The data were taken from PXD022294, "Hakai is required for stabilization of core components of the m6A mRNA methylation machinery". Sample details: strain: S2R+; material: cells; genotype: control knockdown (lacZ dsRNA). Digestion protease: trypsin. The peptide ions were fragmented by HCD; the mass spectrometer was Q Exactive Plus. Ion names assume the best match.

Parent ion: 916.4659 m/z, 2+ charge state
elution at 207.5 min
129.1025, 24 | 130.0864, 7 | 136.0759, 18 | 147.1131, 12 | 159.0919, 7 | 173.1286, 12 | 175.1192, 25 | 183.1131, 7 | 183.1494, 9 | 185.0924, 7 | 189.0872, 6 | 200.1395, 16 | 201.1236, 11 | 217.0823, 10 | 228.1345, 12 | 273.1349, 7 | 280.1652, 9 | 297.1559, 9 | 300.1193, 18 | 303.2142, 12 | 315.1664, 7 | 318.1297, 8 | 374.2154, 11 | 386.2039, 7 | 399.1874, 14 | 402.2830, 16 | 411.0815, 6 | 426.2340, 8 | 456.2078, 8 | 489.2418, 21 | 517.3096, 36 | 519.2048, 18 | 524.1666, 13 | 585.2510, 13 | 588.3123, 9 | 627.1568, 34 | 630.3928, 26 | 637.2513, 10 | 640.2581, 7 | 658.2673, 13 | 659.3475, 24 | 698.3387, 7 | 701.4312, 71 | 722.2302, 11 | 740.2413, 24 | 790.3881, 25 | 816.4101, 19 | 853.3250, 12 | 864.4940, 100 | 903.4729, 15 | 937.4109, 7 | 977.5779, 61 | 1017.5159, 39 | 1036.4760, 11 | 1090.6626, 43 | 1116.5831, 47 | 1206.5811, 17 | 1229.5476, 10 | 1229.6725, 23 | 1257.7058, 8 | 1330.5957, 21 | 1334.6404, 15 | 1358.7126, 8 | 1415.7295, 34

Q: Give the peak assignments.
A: y1 +R 175.1192, y3 +AQ 374.2154, y4 +D 489.2418, y5 +V 588.3123, y6 +A 659.3475, y7 +M 790.3881, y8 +L 903.4729, y9 +N 1017.5159, y10 +V 1116.5831, y11 +I 1229.6725, y12 +E 1358.7126, y13 +G 1415.7295, b2 +ES 217.0823, b3 +T 318.1297, b3-H2O 300.1193, b4-H2O 399.1874, b5-H2O 456.2078, b6-H2O 585.2510, b7-H2O 698.3387, a2 189.0872

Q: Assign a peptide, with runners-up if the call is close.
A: ESTVGEIVNLMAVDAQR - 99%

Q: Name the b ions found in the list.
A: b2 and b3.